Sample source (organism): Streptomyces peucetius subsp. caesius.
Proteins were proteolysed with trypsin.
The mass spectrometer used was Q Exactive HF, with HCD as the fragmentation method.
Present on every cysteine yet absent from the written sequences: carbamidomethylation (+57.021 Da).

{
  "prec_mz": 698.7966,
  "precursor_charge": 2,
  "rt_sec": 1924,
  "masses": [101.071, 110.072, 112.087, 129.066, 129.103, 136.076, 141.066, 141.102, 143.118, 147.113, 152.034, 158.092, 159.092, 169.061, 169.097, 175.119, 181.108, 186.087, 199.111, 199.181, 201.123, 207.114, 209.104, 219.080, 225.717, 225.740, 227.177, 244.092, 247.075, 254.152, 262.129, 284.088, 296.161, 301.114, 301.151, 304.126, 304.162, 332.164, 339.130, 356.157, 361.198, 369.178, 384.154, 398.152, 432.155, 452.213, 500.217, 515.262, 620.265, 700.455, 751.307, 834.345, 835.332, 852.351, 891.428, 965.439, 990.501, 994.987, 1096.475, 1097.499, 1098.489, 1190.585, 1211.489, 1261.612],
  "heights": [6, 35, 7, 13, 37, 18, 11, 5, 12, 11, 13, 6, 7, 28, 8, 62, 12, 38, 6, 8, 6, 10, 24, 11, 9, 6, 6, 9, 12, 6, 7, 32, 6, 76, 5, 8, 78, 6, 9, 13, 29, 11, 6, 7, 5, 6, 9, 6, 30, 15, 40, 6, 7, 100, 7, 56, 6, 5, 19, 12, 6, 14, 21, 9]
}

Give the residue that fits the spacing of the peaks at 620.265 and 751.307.
A residue mass of 131.040, that of methionine (M), matches the observed gap of 131.042.

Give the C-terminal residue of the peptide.
R, that is, arginine.

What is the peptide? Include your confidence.
GQDMLTMSNDER - 99%

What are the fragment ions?
101.071 = immonium Q | 112.087 = immonium R-NH3 | 158.092 = a2 | 169.061 = b2-NH3 | 175.119 = y1 | 186.087 = b2 | 219.080 = MS internal | 244.092 = QD internal | 247.075 = DM internal | 284.088 = b3-NH3 | 301.114 = b3 | 304.162 = y2 | 432.155 = b4 | 620.265 = y5 | 751.307 = y6 | 834.345 = y7-H2O | 835.332 = y7-NH3 | 852.351 = y7 | 965.439 = y8 | 1096.475 = y9

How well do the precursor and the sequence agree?
Expected m/z 698.7952; deviation +2.0 ppm.

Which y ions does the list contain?
y1, y2, y5, y6, y7, y8 and y9.

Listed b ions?
b2, b3 and b4.

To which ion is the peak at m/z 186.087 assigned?
For m/z 186.087, the assignment is b2: the first 2 residues (GQ), charge 1+.